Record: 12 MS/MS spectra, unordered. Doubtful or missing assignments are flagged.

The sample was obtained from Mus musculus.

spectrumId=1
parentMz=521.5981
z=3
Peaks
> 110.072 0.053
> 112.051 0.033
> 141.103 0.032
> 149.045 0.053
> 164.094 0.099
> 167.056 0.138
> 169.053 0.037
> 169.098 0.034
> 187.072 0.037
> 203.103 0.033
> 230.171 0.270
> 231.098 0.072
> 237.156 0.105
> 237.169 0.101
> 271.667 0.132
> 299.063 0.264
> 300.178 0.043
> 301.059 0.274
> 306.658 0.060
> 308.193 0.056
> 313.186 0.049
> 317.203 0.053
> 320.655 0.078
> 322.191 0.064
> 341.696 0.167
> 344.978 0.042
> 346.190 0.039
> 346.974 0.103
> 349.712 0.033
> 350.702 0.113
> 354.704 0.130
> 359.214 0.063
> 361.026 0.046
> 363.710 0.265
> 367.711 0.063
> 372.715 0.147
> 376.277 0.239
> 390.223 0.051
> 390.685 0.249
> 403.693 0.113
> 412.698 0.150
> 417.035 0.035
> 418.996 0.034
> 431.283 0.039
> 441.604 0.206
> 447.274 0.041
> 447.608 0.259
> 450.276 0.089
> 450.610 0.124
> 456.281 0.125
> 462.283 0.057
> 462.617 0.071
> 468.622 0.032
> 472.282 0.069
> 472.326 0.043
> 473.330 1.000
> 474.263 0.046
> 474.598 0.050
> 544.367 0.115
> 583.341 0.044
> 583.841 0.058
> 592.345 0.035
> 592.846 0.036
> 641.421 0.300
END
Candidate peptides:
  (+229.16)-SRS(+79.97)TT(+79.97)PAPK(+229.16) [90%]
  (+229.16)-SRST(+79.97)T(+79.97)PAPK(+229.16) [5%]
Too few site-determining ions to place the modification firmly.
Interpreted peaks, taking the likeliest candidate:
473.330 → y2
641.421 → y4
230.171 → cleaved tag
376.277 → y1
412.698 → b5-H3PO4 2+
271.667 → b3-H3PO4 2+
456.281 → b2-NH3
544.367 → y3
237.156 → b2 2+
237.169 → y2 2+
320.655 → b3 2+
322.191 → b4-H3PO4 2+
317.203 → b1

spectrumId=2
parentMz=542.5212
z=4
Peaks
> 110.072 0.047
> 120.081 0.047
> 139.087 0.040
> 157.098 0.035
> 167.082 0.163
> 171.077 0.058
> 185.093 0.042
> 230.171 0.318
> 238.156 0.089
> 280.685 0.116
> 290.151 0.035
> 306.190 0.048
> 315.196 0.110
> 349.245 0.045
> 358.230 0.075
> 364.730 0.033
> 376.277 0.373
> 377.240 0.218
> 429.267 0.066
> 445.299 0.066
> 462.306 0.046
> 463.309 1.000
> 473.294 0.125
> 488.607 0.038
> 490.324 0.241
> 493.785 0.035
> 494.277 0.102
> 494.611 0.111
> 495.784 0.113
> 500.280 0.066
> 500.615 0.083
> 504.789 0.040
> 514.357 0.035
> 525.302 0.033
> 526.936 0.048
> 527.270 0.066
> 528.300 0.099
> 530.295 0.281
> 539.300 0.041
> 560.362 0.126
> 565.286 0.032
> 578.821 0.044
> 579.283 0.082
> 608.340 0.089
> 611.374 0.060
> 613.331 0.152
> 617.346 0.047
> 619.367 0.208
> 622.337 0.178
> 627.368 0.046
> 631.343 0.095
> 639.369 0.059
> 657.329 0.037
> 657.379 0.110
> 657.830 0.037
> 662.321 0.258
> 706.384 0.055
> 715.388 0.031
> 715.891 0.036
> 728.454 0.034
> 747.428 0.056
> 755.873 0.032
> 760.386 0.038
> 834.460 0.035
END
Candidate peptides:
  (+229.16)-FLEQSRS(+79.97)PSVS(+79.97)PSK(+229.16) [95%]
Interpreted peaks:
463.309 → y2
376.277 → y1
230.171 → cleaved tag
530.295 → b7-H3PO4 2+
662.321 → b9-H2O 2+
490.324 → b2
377.240 → b1
619.367 → b3
622.337 → b9-H3PO4 2+
167.082 → internal-PS-H2O
560.362 → y3
280.685 → y3 2+
495.784 → b6 2+
315.196 → y4-H3PO4 2+
579.283 → b7 2+
445.299 → y2-H2O
747.428 → b4
120.081 → Imm-F
349.245 → a1
578.821 → b8-H3PO4 2+
185.093 → internal-PS
157.098 → internal-PS-CO
834.460 → b5
728.454 → y5-H3PO4
364.730 → y5-H3PO4 2+

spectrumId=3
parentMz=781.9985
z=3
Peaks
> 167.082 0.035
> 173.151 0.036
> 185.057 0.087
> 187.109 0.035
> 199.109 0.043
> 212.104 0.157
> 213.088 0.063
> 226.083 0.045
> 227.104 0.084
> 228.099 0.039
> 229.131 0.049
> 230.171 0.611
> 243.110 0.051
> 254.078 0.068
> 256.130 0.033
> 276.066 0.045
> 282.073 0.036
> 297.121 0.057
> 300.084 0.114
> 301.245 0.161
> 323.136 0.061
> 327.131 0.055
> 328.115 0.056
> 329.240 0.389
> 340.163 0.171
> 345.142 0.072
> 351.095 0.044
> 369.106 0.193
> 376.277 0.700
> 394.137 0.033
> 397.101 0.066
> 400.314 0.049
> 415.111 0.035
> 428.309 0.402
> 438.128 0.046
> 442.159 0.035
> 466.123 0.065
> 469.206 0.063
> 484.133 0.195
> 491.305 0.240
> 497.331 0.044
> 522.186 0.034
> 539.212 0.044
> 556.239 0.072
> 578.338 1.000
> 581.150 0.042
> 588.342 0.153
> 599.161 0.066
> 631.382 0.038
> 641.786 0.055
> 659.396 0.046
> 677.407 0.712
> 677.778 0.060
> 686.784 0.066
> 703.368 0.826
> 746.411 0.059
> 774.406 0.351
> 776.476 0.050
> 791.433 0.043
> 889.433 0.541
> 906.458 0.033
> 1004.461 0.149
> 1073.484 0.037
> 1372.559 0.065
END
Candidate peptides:
  (+229.16)-VVC(+57.02)DADDS(+79.97)DS(+79.97)DVVSDK(+229.16) [99%]
Interpreted peaks:
578.338 → y3
703.368 → b4
677.407 → y4
376.277 → y1
230.171 → cleaved tag
889.433 → b6
428.309 → b2
329.240 → b1
774.406 → b5
491.305 → y2
301.245 → a1
588.342 → b3
1004.461 → b7
746.411 → a5
776.476 → y5
400.314 → a2
659.396 → y4-H2O
276.066 → internal-C(+57.02)D
1073.484 → b8-H3PO4
187.109 → internal-VS

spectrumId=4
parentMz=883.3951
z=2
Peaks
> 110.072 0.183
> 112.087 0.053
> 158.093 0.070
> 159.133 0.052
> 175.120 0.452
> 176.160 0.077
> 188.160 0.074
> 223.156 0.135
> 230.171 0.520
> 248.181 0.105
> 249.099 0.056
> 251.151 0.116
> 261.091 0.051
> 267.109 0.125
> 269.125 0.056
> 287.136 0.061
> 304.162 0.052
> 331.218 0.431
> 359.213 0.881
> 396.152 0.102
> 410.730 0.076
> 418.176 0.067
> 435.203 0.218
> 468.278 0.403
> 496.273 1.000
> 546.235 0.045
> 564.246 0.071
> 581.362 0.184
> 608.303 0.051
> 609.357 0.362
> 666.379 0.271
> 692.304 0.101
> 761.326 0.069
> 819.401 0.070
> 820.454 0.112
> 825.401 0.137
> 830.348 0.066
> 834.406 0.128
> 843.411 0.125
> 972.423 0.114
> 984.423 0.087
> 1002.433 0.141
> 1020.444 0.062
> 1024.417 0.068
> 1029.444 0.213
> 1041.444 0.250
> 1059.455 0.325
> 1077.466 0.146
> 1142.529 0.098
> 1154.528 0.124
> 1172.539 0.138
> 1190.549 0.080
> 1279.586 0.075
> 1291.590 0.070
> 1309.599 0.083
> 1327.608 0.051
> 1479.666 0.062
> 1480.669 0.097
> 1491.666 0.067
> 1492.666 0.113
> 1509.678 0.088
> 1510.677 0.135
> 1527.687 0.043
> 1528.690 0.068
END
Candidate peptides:
  (+229.16)-EHLGPGSS(+79.97)QEMER [85%]
  (+229.16)-EHLGPGS(+79.97)SQEMER [15%]
Too few site-determining ions to place the modification firmly.
Interpreted peaks, taking the likeliest candidate:
496.273 → b2
359.213 → b1
230.171 → cleaved tag
175.120 → y1
331.218 → a1
468.278 → a2
609.357 → b3
1059.455 → y10-H3PO4
666.379 → b4
435.203 → y3
581.362 → a3
110.072 → Imm-H
1002.433 → y9-H3PO4
1172.539 → y11-H3PO4
223.156 → internal-HL-CO
834.406 → parent-H3PO4 2+
251.151 → internal-HL
820.454 → b6
692.304 → y5
1309.599 → y12-H3PO4
410.730 → b6 2+
564.246 → y4
158.093 → y1-NH3
761.326 → y6-H3PO4
418.176 → y3-NH3
287.136 → y2-NH3
112.087 → Imm-R-NH3
304.162 → y2
261.091 → internal-EM
546.235 → y4-H2O

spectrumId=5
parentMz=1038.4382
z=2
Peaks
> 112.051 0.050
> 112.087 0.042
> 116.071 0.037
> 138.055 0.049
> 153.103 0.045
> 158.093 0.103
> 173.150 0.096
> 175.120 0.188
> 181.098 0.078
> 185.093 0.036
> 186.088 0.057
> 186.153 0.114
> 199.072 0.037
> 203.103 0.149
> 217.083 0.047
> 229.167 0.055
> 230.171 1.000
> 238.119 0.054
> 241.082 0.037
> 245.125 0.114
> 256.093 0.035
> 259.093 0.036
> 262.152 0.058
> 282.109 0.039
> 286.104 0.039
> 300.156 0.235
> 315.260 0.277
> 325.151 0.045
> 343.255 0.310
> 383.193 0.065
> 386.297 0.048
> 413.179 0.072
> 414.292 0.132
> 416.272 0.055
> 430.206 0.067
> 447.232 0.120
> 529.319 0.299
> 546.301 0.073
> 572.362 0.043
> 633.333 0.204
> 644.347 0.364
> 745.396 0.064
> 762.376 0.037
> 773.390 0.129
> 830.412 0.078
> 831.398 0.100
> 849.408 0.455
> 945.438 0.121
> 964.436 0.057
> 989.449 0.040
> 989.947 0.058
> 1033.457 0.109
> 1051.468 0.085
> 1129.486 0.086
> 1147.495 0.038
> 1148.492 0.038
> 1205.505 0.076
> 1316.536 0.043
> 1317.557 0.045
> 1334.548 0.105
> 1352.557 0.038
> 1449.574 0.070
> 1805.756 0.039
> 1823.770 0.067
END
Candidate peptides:
  (+229.16)-LADDEGDS(+79.97)DSESVGQSR [95%]
Interpreted peaks:
230.171 → cleaved tag
849.408 → y8
644.347 → b4
343.255 → b1
529.319 → b3
315.260 → a1
633.333 → y6
175.120 → y1
414.292 → b2
773.390 → b5
945.438 → b7
447.232 → y4
245.125 → y2-NH3
1033.457 → y10-H3PO4
1334.548 → y13-H3PO4
158.093 → y1-NH3
831.398 → y8-H2O
1129.486 → b9-H3PO4
830.412 → b6
1205.505 → y12-H3PO4
546.301 → y5
1449.574 → y14-H3PO4
430.206 → y4-NH3
745.396 → a5
262.152 → y2
989.947 → parent-H3PO4 2+ isotope
964.436 → y9
186.088 → internal-GQ
386.297 → a2
217.083 → internal-SE
112.087 → Imm-R-NH3
989.449 → parent-H3PO4 2+
1148.492 → y11-H3PO4
199.072 → internal-SE-H2O
762.376 → y7

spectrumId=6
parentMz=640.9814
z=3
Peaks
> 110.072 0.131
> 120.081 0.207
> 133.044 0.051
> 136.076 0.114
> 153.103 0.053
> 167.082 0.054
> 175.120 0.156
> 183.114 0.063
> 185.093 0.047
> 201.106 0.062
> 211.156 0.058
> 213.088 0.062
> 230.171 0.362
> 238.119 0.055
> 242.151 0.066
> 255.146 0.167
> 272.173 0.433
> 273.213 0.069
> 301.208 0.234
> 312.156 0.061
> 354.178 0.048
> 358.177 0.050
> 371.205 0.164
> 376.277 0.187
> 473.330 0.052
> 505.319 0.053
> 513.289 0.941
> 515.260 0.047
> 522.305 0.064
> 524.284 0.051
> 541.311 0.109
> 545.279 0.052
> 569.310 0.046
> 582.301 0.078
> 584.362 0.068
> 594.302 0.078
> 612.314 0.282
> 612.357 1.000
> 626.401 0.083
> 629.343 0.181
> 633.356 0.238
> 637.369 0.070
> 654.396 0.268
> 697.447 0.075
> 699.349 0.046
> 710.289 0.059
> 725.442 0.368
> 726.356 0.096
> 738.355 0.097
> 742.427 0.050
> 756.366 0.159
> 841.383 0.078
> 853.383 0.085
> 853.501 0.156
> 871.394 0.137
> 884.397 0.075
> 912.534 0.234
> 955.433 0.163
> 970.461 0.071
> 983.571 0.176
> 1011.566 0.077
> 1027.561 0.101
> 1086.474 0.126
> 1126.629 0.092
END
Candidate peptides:
  (+229.16)-APDVLQVDGSPSSS(+79.97)PR [85%]
  (+229.16)-APDVLQVDGSPSS(+79.97)SPR [5%]
  (+229.16)-APDVLQVDGSPS(+79.97)SSPR [5%]
Too few site-determining ions to place the modification firmly.
Interpreted peaks, taking the likeliest candidate:
612.357 → b4
513.289 → b3
272.173 → y2
725.442 → b5
230.171 → cleaved tag
612.314 → y6-H3PO4
301.208 → b1
255.146 → y2-NH3
756.366 → y8-H3PO4
175.120 → y1
853.501 → b6
871.394 → y9-H3PO4
697.447 → a5
970.461 → y10-H3PO4
273.213 → a1
584.362 → a4
242.151 → internal-LQ
213.088 → internal-PD
312.156 → internal-PDV
710.289 → y6
167.082 → internal-SP-H2O
515.260 → y5-H3PO4
185.093 → internal-SP
699.349 → y7-H3PO4

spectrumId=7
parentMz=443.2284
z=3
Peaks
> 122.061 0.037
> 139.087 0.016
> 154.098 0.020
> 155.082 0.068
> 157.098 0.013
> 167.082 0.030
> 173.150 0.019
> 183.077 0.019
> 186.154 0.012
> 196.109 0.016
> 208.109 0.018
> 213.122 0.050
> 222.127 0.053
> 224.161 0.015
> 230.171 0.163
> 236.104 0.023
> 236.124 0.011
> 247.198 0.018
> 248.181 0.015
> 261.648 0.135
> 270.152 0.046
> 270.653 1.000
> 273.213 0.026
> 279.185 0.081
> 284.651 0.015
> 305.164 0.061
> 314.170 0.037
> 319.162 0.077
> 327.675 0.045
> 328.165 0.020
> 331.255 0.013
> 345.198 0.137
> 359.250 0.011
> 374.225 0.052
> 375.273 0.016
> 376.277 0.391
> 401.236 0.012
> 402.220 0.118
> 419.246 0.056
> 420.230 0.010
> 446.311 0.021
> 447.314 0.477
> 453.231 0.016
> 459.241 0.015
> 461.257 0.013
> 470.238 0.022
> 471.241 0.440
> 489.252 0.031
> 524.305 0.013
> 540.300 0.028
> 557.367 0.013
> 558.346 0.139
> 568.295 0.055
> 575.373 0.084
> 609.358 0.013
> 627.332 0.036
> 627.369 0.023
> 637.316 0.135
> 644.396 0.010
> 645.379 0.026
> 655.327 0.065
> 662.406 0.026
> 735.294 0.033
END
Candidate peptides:
  (+229.16)-DGS(+79.97)PSQAK(+229.16) [99%]
Interpreted peaks:
447.314 → y2
471.241 → b3-H3PO4
376.277 → y1
230.171 → cleaved tag
558.346 → y3-NH3
345.198 → b1
402.220 → b2
575.373 → y3
655.327 → b5-H3PO4
568.295 → b4-H3PO4
374.225 → a2
735.294 → b5-H2O
662.406 → y4
645.379 → y4-NH3
224.161 → y2 2+
557.367 → y3-H2O
359.250 → y1-NH3
644.396 → y4-H2O

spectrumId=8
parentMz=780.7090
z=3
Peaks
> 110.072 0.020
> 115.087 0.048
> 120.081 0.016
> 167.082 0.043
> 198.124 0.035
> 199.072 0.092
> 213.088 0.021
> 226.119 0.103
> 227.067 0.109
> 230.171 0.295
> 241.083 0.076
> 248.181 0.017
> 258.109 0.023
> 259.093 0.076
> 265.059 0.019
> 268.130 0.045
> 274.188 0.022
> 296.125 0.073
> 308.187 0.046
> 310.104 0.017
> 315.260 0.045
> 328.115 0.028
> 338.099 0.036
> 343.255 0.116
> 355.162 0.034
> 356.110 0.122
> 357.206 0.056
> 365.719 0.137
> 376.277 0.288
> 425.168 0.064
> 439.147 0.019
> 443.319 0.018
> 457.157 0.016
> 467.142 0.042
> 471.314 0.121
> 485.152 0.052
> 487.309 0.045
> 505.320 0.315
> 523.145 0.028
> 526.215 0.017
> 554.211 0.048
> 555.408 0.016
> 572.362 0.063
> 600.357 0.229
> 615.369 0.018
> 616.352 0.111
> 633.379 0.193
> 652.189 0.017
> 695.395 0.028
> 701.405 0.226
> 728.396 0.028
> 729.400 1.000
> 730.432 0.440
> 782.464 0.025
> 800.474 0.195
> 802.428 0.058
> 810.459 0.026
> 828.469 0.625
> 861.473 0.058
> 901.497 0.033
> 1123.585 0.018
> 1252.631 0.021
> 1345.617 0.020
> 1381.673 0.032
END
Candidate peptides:
  (+229.16)-LQEEVPS(+79.97)EEQ(+0.98)MPQEK(+229.16) [99%]
Interpreted peaks:
729.400 → b4
828.469 → b5
730.432 → y4
505.320 → y2
230.171 → cleaved tag
376.277 → y1
600.357 → b3
701.405 → a4
800.474 → a5
633.379 → y3
365.719 → y4 2+
471.314 → b2
343.255 → b1
616.352 → y3-NH3
226.119 → internal-PQ
259.093 → internal-EE
241.083 → internal-EE-H2O
572.362 → a3
861.473 → y5
357.206 → y4-NH3 2+
308.187 → y3-H2O 2+
487.309 → y2-H2O
315.260 → a1
198.124 → internal-PQ-CO
355.162 → internal-PQE
1381.673 → b10-H3PO4
523.145 → internal-PS(+79.97)EE
810.459 → b5-H2O
258.109 → internal-QE
1252.631 → b9-H3PO4
265.059 → internal-PS(+79.97)
443.319 → a2
1123.585 → b8-H3PO4
615.369 → y3-H2O
652.189 → internal-PS(+79.97)EEQ(+0.98)

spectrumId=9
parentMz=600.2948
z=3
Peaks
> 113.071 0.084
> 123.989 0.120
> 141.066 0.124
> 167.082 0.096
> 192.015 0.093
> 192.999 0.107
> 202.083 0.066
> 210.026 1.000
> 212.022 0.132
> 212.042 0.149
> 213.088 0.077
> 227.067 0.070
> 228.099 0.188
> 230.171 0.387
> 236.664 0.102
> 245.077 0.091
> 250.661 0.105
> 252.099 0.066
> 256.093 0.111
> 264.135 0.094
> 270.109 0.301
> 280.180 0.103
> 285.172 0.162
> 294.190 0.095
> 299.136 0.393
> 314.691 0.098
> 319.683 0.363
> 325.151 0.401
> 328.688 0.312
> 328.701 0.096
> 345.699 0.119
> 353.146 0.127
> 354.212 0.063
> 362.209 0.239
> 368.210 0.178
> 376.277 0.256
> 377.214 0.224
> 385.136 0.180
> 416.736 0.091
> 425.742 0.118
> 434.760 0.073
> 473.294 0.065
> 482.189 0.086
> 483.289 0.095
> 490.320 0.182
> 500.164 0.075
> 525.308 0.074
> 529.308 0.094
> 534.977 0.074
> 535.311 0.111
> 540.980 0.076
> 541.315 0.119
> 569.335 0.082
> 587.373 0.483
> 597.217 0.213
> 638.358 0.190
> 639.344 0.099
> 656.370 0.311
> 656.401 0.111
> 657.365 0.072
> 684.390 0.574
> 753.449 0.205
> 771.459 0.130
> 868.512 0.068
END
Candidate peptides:
  (+229.16)-RNS(+79.97)SPPPS(+79.97)PNK(+229.16) [65%]
  (+229.16)-RNSS(+79.97)PPPS(+79.97)PNK(+229.16) [30%]
Too few site-determining ions to place the modification firmly.
Interpreted peaks, taking the likeliest candidate:
587.373 → y3
230.171 → cleaved tag
328.688 → b4-H3PO4 2+
656.370 → b4-H3PO4
376.277 → y1
377.214 → b5-H3PO4 2+
490.320 → y2
285.172 → b3-H3PO4 2+
425.742 → b6-H3PO4 2+
656.401 → y4-H3PO4
250.661 → b2 2+
328.701 → y4-H3PO4 2+
294.190 → y3 2+
483.289 → b2-NH3
569.335 → b3-H3PO4
657.365 → b4-H3PO4 isotope
473.294 → y2-NH3

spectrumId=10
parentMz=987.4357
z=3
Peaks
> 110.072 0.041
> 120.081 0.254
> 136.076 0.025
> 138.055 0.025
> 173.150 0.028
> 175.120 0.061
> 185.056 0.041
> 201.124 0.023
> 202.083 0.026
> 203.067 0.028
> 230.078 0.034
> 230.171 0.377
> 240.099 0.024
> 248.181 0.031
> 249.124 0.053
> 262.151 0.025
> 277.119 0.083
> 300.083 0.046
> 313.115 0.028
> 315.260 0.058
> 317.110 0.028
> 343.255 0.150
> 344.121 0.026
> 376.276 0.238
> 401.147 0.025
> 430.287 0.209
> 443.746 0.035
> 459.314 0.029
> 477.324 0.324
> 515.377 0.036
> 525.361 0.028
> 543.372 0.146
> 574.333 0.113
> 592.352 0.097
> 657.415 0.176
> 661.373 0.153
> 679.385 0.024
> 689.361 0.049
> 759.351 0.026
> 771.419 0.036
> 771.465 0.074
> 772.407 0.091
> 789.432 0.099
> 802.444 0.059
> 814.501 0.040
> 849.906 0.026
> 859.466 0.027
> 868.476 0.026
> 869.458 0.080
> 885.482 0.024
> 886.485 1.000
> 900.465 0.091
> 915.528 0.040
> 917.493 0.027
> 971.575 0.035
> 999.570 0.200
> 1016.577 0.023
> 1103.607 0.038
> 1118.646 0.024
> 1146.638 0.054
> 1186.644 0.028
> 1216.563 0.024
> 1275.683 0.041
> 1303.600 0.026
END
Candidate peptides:
  (+229.16)-LSLNNDIFEADSDS(+79.97)DQQS(+79.97)DTK(+229.16) [55%]
  (+229.16)-LSLNNDIFEADS(+79.97)DSDQQS(+79.97)DTK(+229.16) [45%]
Too few site-determining ions to place the modification firmly.
Interpreted peaks, taking the likeliest candidate:
886.485 → b6
230.171 → cleaved tag
477.324 → y2
120.081 → Imm-F
376.276 → y1
430.287 → b2
999.570 → b7
657.415 → b4
661.373 → y4-H3PO4
343.255 → b1
543.372 → b3
574.333 → y3-H2O
789.432 → y5-H3PO4
592.352 → y3
277.119 → internal-FE
869.458 → b6-NH3
771.465 → b5
315.260 → a1
1146.638 → b8
249.124 → internal-FE-CO
1275.683 → b9
185.056 → internal-DS-H2O
515.377 → a3
971.575 → a7
230.078 → internal-ND
459.314 → y2-H2O
525.361 → b3-H2O
203.067 → internal-DS
917.493 → y6-H3PO4
202.083 → internal-ND-CO
344.121 → internal-NND
759.351 → y4
868.476 → b6-H2O
1118.646 → a8
201.124 → internal-SL

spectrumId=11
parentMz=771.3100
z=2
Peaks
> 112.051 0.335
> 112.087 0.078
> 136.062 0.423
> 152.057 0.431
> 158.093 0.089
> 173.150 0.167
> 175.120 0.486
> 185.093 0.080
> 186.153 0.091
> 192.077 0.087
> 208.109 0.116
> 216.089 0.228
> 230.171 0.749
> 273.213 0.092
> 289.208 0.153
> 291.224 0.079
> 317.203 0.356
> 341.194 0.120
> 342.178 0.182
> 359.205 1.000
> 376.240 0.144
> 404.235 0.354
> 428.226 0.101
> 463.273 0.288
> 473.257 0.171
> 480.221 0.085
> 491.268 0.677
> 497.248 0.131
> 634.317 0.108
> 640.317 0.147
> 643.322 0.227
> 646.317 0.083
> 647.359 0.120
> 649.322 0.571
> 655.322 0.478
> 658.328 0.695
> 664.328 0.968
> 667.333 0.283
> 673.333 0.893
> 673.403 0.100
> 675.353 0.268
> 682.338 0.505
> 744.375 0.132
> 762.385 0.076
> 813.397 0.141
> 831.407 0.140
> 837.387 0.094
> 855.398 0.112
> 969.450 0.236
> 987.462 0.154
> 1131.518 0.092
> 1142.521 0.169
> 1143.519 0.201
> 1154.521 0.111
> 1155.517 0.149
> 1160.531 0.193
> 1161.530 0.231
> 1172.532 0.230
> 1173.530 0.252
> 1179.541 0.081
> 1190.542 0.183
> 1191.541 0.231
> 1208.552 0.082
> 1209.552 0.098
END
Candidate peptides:
  (+229.16)-SSSPSSS(+79.97)SS(+79.97)PSR [45%]
  (+229.16)-SSSPSSSS(+79.97)S(+79.97)PSR [35%]
  (+229.16)-SSSPSS(+79.97)SSS(+79.97)PSR [15%]
Too few site-determining ions to place the modification firmly.
Interpreted peaks, taking the likeliest candidate:
359.205 → y3
230.171 → cleaved tag
491.268 → b3
175.120 → y1
317.203 → b1
404.235 → b2
463.273 → a3
675.353 → b5
342.178 → y3-NH3
473.257 → b3-H2O
289.208 → a1
376.240 → a2
831.407 → b7-H3PO4
744.375 → b6-H2O
647.359 → a5
341.194 → y3-H2O
428.226 → y4-H3PO4
158.093 → y1-NH3
112.087 → Imm-R-NH3
762.385 → b6

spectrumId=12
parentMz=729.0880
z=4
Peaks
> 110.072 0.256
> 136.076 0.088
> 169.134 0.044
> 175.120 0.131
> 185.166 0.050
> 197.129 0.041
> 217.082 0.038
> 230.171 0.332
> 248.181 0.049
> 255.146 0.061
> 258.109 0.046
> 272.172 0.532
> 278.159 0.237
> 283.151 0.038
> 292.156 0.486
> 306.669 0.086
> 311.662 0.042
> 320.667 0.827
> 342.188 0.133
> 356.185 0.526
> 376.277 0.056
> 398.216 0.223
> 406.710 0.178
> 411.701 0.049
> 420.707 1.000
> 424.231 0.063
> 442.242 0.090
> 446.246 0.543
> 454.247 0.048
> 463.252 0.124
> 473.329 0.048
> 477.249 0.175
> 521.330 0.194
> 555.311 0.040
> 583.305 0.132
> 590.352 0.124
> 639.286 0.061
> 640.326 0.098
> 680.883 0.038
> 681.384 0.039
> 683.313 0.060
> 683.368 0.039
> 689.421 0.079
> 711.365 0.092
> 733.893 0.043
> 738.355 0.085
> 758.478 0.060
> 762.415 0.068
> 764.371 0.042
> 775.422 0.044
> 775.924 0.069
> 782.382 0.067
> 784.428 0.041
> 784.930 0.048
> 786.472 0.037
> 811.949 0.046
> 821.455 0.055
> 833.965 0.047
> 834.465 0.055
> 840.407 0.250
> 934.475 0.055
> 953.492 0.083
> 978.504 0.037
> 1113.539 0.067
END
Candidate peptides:
  (+229.16)-TDHGAEIVYK(+229.16)S(+79.97)PVVS(+79.97)GDTS(+79.97)PR [85%]
  (+229.16)-TDHGAEIVYK(+229.16)S(+79.97)PVVS(+79.97)GDT(+79.97)SPR [5%]
Too few site-determining ions to place the modification firmly.
Interpreted peaks, taking the likeliest candidate:
420.707 → b6 2+
320.667 → b4 2+
446.246 → b2
272.172 → y2
356.185 → b5 2+
292.156 → b3 2+
230.171 → cleaved tag
110.072 → Imm-H
840.407 → b6
521.330 → internal-YK(+229.16)
477.249 → b7 2+
583.305 → b3
175.120 → y1
640.326 → b4
711.365 → b5
442.242 → y4-H3PO4
136.076 → Imm-Y
953.492 → b7
255.146 → y2-NH3
821.455 → b11-H3PO4 2+
411.701 → b6-H2O 2+
258.109 → internal-GAE
169.134 → internal-PV-CO
311.662 → b4-H2O 2+
197.129 → internal-PV
555.311 → a3
683.368 → a5
283.151 → b3-H2O 2+
217.082 → internal-DT